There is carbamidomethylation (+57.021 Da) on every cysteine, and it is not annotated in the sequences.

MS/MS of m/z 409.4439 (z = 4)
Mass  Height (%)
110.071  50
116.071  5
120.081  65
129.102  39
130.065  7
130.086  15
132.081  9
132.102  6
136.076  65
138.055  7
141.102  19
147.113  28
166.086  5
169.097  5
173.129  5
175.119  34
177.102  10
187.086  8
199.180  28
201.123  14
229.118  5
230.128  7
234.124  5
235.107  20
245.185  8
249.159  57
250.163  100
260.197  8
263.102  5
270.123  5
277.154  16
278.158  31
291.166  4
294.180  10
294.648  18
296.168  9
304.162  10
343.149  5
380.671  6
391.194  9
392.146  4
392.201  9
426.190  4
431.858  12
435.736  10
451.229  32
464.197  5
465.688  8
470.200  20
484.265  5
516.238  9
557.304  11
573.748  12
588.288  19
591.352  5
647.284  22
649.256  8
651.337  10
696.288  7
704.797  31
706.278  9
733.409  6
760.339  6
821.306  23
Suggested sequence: LIDFDRDGDHFER
Certainty: confident
Not ruled out: -
Modified residues: none
Formula: C71H103N21O24
Calculated monoisotopic mass: 1633.7485 Da
Bonds covered: 10 of 12
Protein match: Contactin 4 (CNTN4, E1BE12)
Protein positions: 539-551
Neutral mass: 1633.746 Da
Interpreted peaks:
y1: 175.12
y2: 304.16
y3: 451.23
y4: 588.29
y4²⁺: 294.65
y5³⁺: 235.11
y6: 760.34
y6²⁺: 380.67
y8²⁺: 516.24
y9²⁺: 573.75
y10²⁺: 647.28
y10³⁺: 431.86
y11²⁺: 704.80
y11³⁺: 470.20
y11-NH3²⁺: 696.29
a2: 199.18
imm. H: 110.07
imm. F: 120.08

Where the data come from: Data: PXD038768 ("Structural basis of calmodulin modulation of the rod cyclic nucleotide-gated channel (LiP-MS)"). Biological source: Bos taurus. Experimental condition: material: rod outer segment membranes. The protease here was trypsin. MS instrument: Orbitrap Exploris 480 | fragmentation: HCD.